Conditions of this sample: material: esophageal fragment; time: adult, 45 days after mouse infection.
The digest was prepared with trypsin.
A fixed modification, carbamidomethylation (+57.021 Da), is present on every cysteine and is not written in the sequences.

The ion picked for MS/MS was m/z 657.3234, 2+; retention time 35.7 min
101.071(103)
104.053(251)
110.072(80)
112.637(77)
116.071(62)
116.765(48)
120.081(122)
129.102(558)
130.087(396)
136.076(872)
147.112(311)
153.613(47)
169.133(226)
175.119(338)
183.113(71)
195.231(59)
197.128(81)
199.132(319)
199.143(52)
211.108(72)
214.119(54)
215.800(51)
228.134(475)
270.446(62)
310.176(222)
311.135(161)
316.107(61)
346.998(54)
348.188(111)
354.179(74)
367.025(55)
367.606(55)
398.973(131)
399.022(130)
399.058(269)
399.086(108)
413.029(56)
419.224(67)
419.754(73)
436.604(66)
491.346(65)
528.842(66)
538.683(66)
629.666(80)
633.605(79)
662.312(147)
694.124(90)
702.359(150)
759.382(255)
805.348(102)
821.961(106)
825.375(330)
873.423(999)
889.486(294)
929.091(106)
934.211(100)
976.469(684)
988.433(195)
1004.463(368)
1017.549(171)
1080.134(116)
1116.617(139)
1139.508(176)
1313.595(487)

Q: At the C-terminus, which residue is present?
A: Lysine, i.e. K.

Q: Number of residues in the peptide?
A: The peptide is 11 residues long.

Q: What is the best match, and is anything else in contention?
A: RMETALGNMYK
Confidence in the match: near certain

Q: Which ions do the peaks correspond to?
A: {"147.112": "y1", "310.176": "y2", "702.359": "b6", "759.382": "b7", "873.423": "b8", "1004.463": "b9", "129.102": "y1-H2O", "130.087": "y1-NH3", "976.469": "a9", "104.053": "M immonium", "136.076": "Y immonium"}

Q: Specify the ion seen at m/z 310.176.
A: The ion y2 gives the peak at m/z 310.176; it corresponds to the last 2 residues (YK), charge 1+.